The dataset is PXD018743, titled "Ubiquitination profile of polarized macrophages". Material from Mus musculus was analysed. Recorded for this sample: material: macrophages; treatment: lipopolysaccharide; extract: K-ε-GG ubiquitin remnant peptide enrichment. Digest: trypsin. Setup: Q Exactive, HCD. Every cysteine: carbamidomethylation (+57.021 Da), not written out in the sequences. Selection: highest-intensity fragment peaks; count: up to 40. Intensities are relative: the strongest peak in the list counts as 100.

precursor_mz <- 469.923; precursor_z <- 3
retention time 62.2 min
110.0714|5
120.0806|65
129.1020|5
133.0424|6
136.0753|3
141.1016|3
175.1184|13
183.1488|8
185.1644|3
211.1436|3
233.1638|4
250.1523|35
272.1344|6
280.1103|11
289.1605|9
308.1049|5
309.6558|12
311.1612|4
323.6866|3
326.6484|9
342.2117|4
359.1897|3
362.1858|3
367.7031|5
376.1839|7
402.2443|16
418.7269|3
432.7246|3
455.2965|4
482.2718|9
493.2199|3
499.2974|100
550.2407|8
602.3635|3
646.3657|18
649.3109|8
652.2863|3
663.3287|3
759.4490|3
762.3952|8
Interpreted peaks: 499.2974 = y4+, 120.0806 = Imm-F, 250.1523 = y4++, 646.3657 = y5+, 402.2443 = y3+, 175.1184 = y1+, 280.1103 = a2+, 289.1605 = y2+, 482.2718 = y4-NH3+, 649.3109 = b4+, 762.3952 = b5+, 550.2407 = b3+, 183.1488 = internal-PI-CO, 272.1344 = y2-NH3+, 133.0424 = a1+, 308.1049 = b2+, 455.2965 = internal-K[GG]VL, 342.2117 = internal-K[GG]V, 759.4490 = y6+, 323.6866 = y5++, 211.1436 = internal-PI, 602.3635 = internal-FK[GG]VL
Interpretation: CFK[GG]VLFPINR
Probability: 0.99
PTMs: a diglycine remnant of ubiquitin on K3; Formula: C65H102N18O15S; Intensity explained: 81%; Bond coverage: 8 of 9; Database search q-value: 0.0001; Precursor neutral mass: 1406.747 Da; Stretches of unproven order: C1-F2